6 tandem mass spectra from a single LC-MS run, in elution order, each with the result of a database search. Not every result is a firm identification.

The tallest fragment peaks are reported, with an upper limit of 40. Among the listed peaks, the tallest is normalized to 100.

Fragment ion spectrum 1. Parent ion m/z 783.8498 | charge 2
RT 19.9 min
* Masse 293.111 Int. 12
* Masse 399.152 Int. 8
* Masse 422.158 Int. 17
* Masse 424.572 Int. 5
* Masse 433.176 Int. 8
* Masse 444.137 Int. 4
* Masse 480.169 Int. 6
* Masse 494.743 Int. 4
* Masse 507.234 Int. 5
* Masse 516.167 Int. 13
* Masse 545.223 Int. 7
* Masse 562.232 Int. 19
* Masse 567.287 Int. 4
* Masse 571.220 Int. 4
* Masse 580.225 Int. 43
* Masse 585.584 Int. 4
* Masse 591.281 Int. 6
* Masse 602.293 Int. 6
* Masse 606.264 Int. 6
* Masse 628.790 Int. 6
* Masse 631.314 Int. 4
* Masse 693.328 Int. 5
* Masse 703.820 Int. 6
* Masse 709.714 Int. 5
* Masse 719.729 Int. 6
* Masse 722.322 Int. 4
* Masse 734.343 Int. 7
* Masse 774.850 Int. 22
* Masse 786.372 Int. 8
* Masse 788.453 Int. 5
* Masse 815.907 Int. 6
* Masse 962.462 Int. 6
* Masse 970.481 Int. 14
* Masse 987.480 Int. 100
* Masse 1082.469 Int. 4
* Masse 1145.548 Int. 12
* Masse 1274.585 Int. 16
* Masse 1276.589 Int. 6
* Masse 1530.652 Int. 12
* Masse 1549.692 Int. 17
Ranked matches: {"YEEGTPTGTTYYGK": 0.70}
Peak identities:
mz,ion
293.111,b2
422.158,b3
580.225,b5
628.790,y12-H2O^2+
631.314,y5
693.328,y13-H2O^2+
774.850,parent-H2O^2+
987.480,y9
1145.548,y11
1274.585,y12

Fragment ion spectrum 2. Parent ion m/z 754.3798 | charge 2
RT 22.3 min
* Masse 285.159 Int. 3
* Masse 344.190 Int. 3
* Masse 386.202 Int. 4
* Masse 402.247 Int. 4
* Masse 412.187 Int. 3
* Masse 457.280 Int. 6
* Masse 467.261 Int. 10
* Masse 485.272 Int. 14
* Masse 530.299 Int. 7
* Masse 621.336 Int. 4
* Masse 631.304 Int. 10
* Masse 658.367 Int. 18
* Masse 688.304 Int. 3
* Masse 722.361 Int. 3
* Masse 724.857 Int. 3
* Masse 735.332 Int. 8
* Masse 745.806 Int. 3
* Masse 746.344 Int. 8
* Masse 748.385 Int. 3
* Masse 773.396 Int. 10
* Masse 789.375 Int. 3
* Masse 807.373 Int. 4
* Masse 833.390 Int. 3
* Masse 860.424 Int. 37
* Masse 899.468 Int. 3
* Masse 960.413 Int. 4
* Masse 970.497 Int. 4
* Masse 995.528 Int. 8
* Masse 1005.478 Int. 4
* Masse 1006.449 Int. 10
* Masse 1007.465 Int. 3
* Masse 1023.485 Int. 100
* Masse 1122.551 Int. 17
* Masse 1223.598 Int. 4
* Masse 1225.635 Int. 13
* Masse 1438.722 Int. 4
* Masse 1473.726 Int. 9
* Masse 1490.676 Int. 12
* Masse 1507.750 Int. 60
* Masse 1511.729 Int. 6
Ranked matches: {"LGNTVYSDQQLNR": 0.99}
PTMs: none
Theoretical neutral mass: 1506.7427 Da
Bond coverage: 8 of 12
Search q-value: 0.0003
Cleavage: one end was not made by the enzyme
Residues whose order the peaks leave open: L1-N3, L11-R13
Peak identities:
mz,ion
285.159,b3
386.202,b4
402.247,y3
457.280,a5
467.261,b5-H2O
485.272,b5
530.299,y4
631.304,b6-NH3
658.367,y5
773.396,y6
860.424,y7
1005.478,y8-H2O
1006.449,y8-NH3
1023.485,y8
1122.551,y9
1223.598,y10
1507.750,parent

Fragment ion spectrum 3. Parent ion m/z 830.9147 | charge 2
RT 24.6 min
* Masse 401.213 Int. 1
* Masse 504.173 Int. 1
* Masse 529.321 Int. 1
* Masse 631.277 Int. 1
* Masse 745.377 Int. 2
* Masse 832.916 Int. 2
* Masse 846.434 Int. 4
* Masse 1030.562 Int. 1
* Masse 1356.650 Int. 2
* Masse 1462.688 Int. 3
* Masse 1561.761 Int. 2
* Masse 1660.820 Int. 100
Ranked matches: {"VVN[Ammonia-loss]GYDAITTDKPER": 0.35}
Peak identities:
mz,ion
401.213,y3
631.277,b6
745.377,y6
846.434,y7
1030.562,y9
1462.688,y13
1561.761,y14
1660.820,parent

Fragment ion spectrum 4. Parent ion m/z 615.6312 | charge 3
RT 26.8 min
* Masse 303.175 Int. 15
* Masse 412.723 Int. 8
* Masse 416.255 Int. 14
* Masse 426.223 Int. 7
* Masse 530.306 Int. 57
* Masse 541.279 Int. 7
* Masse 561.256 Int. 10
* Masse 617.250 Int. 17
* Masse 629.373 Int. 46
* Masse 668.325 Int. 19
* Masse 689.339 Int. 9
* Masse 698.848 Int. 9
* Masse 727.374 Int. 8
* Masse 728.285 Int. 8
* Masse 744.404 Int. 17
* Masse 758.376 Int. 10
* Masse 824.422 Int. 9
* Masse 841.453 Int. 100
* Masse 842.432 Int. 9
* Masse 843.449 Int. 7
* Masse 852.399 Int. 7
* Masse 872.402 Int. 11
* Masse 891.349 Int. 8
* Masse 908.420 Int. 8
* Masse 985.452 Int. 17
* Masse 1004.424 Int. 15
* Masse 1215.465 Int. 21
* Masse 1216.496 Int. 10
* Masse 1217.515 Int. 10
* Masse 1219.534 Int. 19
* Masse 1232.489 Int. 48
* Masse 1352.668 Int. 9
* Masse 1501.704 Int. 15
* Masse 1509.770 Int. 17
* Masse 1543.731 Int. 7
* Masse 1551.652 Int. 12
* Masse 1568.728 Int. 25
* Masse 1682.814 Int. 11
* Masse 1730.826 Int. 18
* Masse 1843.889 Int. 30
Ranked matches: {"GDYLDTN[Ammonia-loss]KNPDVNLGAR": 0.35, "GDYLDTNKN[Ammonia-loss]PDVNLGAR": 0.35}
Peak identities under the best match:
mz,ion
303.175,y3
412.723,y8-NH3^2+
416.255,y4
530.306,y5
629.373,y6
698.848,y13^2+
727.374,y7-NH3
744.404,y7
824.422,y8-NH3
841.453,y8
1004.424,b9
1216.496,b11
1509.770,y14

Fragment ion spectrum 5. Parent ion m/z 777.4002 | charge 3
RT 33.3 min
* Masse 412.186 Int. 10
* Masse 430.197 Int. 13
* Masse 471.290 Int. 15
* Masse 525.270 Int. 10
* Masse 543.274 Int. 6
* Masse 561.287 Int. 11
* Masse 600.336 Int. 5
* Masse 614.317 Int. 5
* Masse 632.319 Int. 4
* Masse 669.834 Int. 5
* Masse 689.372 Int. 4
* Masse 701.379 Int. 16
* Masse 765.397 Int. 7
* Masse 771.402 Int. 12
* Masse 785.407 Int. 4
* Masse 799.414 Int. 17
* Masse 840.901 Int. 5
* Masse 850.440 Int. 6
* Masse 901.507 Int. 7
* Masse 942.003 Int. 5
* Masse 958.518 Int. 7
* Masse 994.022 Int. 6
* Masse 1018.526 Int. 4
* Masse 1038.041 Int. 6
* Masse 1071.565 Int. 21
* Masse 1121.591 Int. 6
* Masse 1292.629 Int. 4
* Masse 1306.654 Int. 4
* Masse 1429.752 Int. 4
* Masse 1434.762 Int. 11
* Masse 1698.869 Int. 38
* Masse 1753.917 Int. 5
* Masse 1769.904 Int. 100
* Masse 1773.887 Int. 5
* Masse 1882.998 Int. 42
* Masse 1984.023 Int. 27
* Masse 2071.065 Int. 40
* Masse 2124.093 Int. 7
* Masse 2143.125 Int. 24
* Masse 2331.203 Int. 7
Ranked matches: {"STASTIATYQK[Carbamidomethyl]YGSLTEPNIK": 0.70}
Peak identities:
mz,ion
430.197,b5-H2O
471.290,y4
543.274,b6-H2O
561.287,b6
600.336,y5
614.317,b7-H2O
632.319,b7
701.379,y6
771.402,parent-H2O^3+
799.414,y13^2+
901.507,y8
942.003,y16^2+
958.518,y9
1071.565,y19^2+
1121.591,y10
1434.762,y12
1698.869,y14
1769.904,y15
1882.998,y16
1984.023,y17
2071.065,y18
2124.093,y19-H2O

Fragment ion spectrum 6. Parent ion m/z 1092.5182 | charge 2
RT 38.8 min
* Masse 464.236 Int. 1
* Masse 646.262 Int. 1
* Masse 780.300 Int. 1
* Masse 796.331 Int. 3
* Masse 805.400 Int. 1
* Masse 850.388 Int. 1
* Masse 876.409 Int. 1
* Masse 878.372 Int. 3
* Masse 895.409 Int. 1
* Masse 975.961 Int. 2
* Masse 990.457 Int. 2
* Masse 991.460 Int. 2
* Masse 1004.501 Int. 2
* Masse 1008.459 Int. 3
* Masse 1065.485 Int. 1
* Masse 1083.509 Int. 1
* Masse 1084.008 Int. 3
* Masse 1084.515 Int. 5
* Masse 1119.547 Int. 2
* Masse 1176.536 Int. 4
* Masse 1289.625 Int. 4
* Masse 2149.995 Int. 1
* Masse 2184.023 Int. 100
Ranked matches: {"FSAFNNDVLGN[Deamidated]GAANNLSETK": 0.90}
PTMs: deamidation on N11
Theoretical neutral mass: 2183.0131 Da
Bond coverage: 7 of 20
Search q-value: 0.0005
Residues whose order the peaks leave open: F1-D7, G12-A14, N15-L17, S18-K21
Peak identities:
mz,ion
464.236,y4
796.331,b7
805.400,y7
878.372,b8-NH3
895.409,b8
990.457,b9-H2O
991.460,b9-NH3
1004.501,y10
1008.459,b9
1065.485,b10
1083.509,parent-H2O^2+
1084.008,parent-NH3^2+
1084.515,parent-NH3^2+ isotope
1119.547,y11
1176.536,y12
1289.625,y13
2184.023,parent

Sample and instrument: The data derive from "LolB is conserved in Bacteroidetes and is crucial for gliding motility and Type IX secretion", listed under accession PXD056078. Species sampled: Flavobacterium johnsoniae. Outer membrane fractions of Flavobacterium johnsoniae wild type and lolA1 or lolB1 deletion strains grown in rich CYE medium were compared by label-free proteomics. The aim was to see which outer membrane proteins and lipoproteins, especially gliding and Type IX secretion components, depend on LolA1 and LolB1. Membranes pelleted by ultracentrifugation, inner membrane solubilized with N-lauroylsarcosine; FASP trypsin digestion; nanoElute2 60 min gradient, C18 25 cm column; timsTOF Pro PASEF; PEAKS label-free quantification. Protease used: trypsin. The peptides were measured on timsTOF Pro.